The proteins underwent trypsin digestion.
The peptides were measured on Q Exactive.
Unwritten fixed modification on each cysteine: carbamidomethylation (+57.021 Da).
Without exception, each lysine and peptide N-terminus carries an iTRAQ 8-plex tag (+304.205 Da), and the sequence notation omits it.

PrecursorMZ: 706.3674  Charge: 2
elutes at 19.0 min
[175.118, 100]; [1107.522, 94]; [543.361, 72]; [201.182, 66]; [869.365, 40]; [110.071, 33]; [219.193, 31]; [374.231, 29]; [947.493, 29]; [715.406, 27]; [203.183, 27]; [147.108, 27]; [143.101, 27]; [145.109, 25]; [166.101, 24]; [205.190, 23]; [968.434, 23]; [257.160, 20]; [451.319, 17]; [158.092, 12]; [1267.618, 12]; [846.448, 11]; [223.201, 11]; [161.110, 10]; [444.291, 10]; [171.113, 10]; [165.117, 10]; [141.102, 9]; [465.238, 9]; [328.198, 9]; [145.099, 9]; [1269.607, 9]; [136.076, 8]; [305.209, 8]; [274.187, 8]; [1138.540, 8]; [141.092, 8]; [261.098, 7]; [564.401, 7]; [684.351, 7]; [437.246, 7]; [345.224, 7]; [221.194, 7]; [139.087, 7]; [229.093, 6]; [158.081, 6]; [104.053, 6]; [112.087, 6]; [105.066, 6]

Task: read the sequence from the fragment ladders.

At charge 2+, a precursor m/z of 706.3674 gives a neutral mass of 1410.720 Da.

y series, read from the C-terminus, beginning at water plus a proton (19.018):
y1 175.118: +156.100 = R
y2 274.187: +99.069 = V
y3 345.224: +71.037 = A
y4 444.291: +99.067 = V
y5 543.361: +99.070 = V
y7 715.406: +172.045 = a gap that could be D + G
y8 846.448: +131.042 = M
y9 947.493: +101.045 = T
Remainder from the last y ion to MH+: 464.23 = C(+57.02) with the terminal +304.21

b ions, from the N-terminus, starting at a proton (1.007):
b1 465.238: +464.231 = C(+57.02) with the terminal +304.21
b ion 869.365: +404.127 = residues left unassigned
b ion 968.434: +99.069 = V
b ion 1138.540: +170.106 = a gap that could be A + V, or G + L/I
From the last b ion to the whole peptide (MH+, less water): 255.18 = a gap that could be R + V

Reading, N- to C-terminus: CTM<gap 172.045>VVAVR (unresolved stretches are given as masses).

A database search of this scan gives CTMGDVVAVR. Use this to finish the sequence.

- GD: calculated 172.048, observed 172.045
Peptide mass: 1410.727 Da (calculated).

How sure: near certain
Labelled peaks: 175.118 -> y1, 543.361 -> y5, 869.365 -> b5, 947.493 -> y9, 715.406 -> y7, 968.434 -> b6, 257.160 -> y2-NH3, 158.092 -> y1-NH3, 846.448 -> y8, 444.291 -> y4, 171.113 -> int VA, 465.238 -> b1, 328.198 -> y3-NH3, 305.209 -> cleaved tag, 274.187 -> y2, 1138.540 -> b8, 437.246 -> a1, 345.224 -> y3, 104.053 -> M immonium, 112.087 -> R-NH3 immonium